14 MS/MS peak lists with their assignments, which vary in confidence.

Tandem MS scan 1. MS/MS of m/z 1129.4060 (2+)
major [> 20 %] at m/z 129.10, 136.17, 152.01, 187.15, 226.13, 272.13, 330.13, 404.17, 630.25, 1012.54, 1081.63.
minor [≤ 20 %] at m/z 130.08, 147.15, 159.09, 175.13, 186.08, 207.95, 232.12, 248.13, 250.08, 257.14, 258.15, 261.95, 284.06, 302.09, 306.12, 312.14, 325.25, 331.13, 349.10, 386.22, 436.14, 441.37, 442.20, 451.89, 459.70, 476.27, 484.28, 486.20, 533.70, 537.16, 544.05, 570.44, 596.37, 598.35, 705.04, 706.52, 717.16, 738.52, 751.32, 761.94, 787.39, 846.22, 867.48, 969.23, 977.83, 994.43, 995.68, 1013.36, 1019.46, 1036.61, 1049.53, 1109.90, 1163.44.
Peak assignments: {"y1-H2O": 129.10, "immonium Y": 136.17, "y1": 147.15, "a2": 159.09, "b2": 187.15, "y2-H2O": 257.14, "y2-NH3": 258.15, "y3-H2O": 386.22, "y3": 404.17, "b5-H2O": 476.27, "y5": 630.25, "y9-H3PO4": 1012.54}
Assignment: SVYSGQDDES(+79.97)PESS(+79.97)PEEQK
ID confidence: 35%
Competing matches: SVYSGQDDES(+79.97)PES(+79.97)SPEEQK (prob. 25%); SVYS(+79.97)GQDDES(+79.97)PESSPEEQK (prob. 10%); SVYS(+79.97)GQDDESPESS(+79.97)PEEQK (prob. 5%); something else (prob. 25%)
Same sequence; the site is what is uncertain.

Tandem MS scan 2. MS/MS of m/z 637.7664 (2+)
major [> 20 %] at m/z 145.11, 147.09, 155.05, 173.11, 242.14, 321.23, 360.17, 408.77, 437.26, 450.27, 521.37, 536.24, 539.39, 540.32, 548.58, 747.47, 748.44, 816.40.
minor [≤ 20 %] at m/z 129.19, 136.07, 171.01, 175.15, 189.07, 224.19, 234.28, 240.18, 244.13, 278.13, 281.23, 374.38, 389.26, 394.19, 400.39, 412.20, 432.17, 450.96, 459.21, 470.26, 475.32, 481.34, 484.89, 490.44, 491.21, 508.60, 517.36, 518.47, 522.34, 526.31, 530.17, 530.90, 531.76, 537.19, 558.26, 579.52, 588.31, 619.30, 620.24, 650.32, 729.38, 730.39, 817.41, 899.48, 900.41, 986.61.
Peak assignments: {"y1-H2O": 129.19, "a2": 145.11, "y1": 147.09, "b2-H2O": 155.05, "b2": 173.11, "y2": 234.28, "b3-H2O": 242.14, "y3": 321.23, "y7^2": 374.38, "y8-H3PO4^2": 408.77, "y4-NH3": 432.17, "y5": 536.24, "y5 M+1": 537.19, "y6": 650.32, "y7-H2O": 729.38, "y7": 747.47, "y7 M+1": 748.44, "y8-H3PO4": 816.40, "y8-H3PO4 M+1": 817.41}
Assignment: ATSTS(+79.97)PNSQSSK
ID confidence: 90%
Competing matches: none
Modified residues: phosphorylation on S5 | Monoisotopic mass: 1273.5187 Da | Precursor error: -0.4 ppm

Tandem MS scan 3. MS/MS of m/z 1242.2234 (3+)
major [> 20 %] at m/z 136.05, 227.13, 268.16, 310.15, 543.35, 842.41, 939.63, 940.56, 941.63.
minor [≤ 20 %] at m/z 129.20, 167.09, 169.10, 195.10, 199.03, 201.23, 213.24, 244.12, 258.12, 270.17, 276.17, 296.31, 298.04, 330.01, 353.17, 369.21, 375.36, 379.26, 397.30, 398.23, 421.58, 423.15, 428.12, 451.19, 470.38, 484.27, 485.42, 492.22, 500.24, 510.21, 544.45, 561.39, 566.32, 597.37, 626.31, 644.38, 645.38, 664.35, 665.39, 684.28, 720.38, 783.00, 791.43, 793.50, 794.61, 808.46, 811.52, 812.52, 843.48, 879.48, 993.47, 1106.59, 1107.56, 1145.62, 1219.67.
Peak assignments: -
Assignment: unassigned

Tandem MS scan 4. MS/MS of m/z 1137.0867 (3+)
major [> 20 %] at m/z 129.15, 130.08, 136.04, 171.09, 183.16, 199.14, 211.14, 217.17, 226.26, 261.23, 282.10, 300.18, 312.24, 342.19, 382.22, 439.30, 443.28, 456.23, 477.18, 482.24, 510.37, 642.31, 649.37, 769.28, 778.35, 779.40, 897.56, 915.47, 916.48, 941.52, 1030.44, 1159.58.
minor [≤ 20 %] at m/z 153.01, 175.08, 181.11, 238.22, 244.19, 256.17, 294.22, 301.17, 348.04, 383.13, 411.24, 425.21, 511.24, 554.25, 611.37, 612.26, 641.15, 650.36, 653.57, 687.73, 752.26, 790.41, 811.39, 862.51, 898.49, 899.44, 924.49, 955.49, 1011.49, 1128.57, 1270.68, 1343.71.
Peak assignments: -
Assignment: unknown

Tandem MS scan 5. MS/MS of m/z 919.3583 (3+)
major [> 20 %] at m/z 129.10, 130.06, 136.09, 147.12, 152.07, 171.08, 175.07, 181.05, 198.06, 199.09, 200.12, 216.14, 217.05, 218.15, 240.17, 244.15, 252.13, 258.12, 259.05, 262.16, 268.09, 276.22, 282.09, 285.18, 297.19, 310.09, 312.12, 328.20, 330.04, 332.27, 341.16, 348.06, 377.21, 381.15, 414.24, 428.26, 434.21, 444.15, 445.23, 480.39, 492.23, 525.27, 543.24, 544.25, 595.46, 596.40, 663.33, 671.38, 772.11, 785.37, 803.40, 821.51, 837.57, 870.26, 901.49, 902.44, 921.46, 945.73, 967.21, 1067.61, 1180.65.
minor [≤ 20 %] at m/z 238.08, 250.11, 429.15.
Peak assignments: {"y1-H2O": 129.10, "y1": 147.12, "b2-H2O": 198.06, "b2-NH3": 199.09, "b2": 216.14, "y2": 276.22, "b3-H3PO4": 285.18, "y6^2": 332.27, "b4-H3PO4": 414.24, "y4": 434.21, "b5-H3PO4": 543.24, "y6": 663.33, "b12-H3PO4^2 or b6-H3PO4": 671.38, "y15-H3PO4^2": 837.57, "y8-NH3": 921.46, "y17-H3PO4^2": 945.73, "y9": 1067.61, "y10": 1180.65}
Assignment: SQS(+79.97)EEQSEAS(+79.97)SEHLEQFTQSAEK
ID confidence: 40%
Competing matches: SQS(+79.97)EEQSEASS(+79.97)EHLEQFTQSAEK (prob. 35%); SQSEEQS(+79.97)EASS(+79.97)EHLEQFTQSAEK (prob. 5%); SQSEEQS(+79.97)EAS(+79.97)SEHLEQFTQSAEK (prob. 5%)
Same sequence; the site is what is uncertain.

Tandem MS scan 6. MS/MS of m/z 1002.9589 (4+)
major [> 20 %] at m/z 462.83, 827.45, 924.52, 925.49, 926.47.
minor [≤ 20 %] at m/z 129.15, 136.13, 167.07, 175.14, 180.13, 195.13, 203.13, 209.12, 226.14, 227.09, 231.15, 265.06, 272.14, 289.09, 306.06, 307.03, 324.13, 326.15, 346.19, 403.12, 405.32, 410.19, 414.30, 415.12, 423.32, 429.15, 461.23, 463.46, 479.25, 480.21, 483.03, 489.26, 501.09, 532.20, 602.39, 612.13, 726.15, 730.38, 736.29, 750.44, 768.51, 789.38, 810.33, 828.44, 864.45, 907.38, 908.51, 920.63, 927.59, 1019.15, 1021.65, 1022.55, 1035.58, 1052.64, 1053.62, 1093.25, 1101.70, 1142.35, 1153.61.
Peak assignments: -
Assignment: none found

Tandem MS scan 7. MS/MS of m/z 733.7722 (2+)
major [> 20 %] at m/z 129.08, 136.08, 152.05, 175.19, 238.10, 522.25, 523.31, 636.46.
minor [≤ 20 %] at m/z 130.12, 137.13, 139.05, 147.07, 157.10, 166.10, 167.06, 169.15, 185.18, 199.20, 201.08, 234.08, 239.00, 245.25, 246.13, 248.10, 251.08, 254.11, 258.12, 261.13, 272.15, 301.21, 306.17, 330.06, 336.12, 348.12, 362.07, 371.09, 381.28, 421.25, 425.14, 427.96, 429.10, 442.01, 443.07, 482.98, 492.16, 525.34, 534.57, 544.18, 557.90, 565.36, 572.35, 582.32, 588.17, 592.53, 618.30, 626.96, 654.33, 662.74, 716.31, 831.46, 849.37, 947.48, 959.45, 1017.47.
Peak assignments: -
Assignment: no peptide assigned

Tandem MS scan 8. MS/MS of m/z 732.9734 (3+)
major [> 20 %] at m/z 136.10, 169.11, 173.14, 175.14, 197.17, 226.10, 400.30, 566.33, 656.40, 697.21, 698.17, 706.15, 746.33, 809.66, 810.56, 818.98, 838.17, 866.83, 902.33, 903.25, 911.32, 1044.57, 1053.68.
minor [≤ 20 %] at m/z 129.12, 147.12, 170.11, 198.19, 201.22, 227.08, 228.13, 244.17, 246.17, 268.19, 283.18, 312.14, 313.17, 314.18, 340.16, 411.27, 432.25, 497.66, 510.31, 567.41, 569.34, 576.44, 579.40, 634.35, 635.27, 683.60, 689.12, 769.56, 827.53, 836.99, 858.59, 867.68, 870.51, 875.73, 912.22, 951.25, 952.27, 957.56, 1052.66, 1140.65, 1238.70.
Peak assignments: -
Assignment: unassigned

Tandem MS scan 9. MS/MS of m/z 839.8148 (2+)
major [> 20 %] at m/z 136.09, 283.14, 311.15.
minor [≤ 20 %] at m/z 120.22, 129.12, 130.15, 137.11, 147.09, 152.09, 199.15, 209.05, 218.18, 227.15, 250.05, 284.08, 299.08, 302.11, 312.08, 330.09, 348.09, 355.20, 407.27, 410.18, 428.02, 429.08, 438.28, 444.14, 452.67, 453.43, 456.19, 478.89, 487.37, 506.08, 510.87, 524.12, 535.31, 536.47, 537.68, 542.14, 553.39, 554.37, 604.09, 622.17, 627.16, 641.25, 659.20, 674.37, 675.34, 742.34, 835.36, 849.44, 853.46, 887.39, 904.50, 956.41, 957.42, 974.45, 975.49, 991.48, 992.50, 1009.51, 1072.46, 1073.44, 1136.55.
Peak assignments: {"y1-H2O": 129.12, "immonium Y": 136.09, "y1": 147.09, "y2": 218.18, "a2": 283.14, "b2": 311.15, "y3": 355.20, "y4-H2O": 438.28, "y5-H2O": 535.31, "y5": 553.39, "y6-H3PO4": 622.17, "y7": 887.39, "y8-H2O": 956.41, "y8": 974.45, "y8 M+1": 975.49}
Assignment: FYYSSGSS(+79.97)S(+79.97)PTHAK
ID confidence: 50%
Competing matches: FYYS(+79.97)SGSSS(+79.97)PTHAK (prob. 15%); FYYSS(+79.97)GSSS(+79.97)PTHAK (prob. 10%); FYY(+79.97)SSGSSS(+79.97)PTHAK (prob. 5%); something else (prob. 20%)
Same sequence; the site is what is uncertain.

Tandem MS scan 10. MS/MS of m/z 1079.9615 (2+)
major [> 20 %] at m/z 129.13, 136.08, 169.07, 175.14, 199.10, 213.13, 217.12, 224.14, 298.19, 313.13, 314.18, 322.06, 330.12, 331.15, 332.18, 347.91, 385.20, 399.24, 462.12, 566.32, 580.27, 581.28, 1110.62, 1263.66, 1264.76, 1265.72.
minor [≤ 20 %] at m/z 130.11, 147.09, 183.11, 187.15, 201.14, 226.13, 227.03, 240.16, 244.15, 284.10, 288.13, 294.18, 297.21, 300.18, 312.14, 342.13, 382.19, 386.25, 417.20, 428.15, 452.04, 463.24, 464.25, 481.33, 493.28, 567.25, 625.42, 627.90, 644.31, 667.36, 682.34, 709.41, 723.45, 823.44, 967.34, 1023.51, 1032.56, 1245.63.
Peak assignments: -
Assignment: unknown

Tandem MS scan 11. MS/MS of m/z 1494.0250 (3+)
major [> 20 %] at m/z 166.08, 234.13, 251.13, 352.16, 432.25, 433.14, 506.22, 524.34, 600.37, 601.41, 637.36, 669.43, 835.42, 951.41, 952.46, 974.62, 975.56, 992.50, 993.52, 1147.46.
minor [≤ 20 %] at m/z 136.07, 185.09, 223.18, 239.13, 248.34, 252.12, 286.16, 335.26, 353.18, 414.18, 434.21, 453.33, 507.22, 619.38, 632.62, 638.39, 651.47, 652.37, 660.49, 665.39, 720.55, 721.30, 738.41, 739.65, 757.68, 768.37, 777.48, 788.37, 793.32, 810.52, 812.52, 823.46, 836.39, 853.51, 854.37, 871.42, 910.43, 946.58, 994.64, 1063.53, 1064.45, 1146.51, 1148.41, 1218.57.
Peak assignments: -
Assignment: unidentified

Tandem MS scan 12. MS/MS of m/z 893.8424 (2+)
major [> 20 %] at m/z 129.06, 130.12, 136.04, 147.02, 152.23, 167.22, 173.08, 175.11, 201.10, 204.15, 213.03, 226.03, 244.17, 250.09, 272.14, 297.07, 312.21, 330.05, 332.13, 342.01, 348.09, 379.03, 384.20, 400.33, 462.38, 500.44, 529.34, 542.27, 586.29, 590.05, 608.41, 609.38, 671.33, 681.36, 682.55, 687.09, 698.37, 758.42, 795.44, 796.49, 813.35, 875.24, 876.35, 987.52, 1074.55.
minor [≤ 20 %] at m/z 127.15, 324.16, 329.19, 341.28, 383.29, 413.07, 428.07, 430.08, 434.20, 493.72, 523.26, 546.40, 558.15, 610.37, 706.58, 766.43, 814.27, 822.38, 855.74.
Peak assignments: {"a2": 173.08, "y1": 175.11, "b2": 201.10, "b3-H2O": 312.21, "b3": 330.05, "y4-NH3": 383.29, "y4": 400.33, "b4-H3PO4": 413.07, "y5": 529.34, "y6": 586.29, "y7": 687.09, "y8": 758.42, "y11": 987.52, "y12": 1074.55}
Assignment: AEET(+79.97)SDSGGDATGEPGAR
ID confidence: 55%
Competing matches: AEETS(+79.97)DSGGDATGEPGAR (prob. 35%); AEETSDS(+79.97)GGDATGEPGAR (prob. 10%)
Same sequence; the site is what is uncertain.

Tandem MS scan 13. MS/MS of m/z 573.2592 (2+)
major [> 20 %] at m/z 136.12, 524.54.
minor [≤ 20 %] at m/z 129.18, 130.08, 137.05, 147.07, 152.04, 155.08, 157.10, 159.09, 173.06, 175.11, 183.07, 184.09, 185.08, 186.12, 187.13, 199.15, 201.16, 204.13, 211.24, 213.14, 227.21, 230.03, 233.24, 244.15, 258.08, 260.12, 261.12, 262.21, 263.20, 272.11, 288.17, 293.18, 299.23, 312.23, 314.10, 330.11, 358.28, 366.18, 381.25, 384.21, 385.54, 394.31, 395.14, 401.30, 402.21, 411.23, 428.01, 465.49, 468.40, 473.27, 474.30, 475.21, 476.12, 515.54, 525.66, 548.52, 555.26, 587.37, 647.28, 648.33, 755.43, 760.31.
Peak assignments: {"y1": 175.11, "b2": 186.12, "y2-H2O": 244.15, "y2": 262.21, "y5-H3PO4": 473.27, "parent-H3PO4^2": 524.54, "y6-H3PO4": 587.37}
Assignment: GKFQNAS(+79.97)ASR
ID confidence: 80%
Competing matches: GKFQNASAS(+79.97)R (prob. 15%)
Same sequence; the site is what is uncertain.

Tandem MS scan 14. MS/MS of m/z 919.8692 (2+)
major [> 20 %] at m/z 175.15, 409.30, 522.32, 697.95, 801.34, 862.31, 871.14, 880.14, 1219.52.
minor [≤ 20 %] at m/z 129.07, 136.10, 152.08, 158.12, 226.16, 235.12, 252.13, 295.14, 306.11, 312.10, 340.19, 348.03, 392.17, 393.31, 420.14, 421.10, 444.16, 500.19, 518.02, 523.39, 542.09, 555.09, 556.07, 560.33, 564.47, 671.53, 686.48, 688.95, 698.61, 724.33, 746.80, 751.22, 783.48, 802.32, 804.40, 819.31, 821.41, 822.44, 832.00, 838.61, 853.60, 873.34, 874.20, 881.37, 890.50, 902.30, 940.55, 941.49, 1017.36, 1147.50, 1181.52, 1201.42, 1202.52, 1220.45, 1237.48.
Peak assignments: {"y1-NH3": 158.12, "y1": 175.15, "y2-NH3": 295.14, "y2": 312.10, "y3-NH3": 392.17, "y3": 409.30, "y4": 522.32, "y4 M+1": 523.39, "b6": 560.33, "y13-H3PO4^2": 697.95, "y6": 724.33, "y13^2": 746.80, "b9-H2O": 801.34, "y14^2": 804.40, "b9": 819.31, "y7": 853.60, "parent-H3PO4^2": 871.14, "b11-H3PO4": 1017.36, "y11-H3PO4": 1181.52, "b13-H3PO4": 1219.52, "b13-H3PO4 M+1": 1220.45}
Assignment: GSSDGRGSDS(+79.97)ESDLPHR
ID confidence: 85%
Competing matches: GSSDGRGS(+79.97)DSESDLPHR (prob. 10%)
Same sequence; the site is what is uncertain.
Modified residues: phosphorylation on S10 | Monoisotopic mass: 1837.7228 Da | Precursor error: +0.6 ppm

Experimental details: Species of origin: Mus musculus. Recorded on Orbitrap Fusion Lumos. Low-resolution MS/MS; allow 0.5 m/z on fragment masses.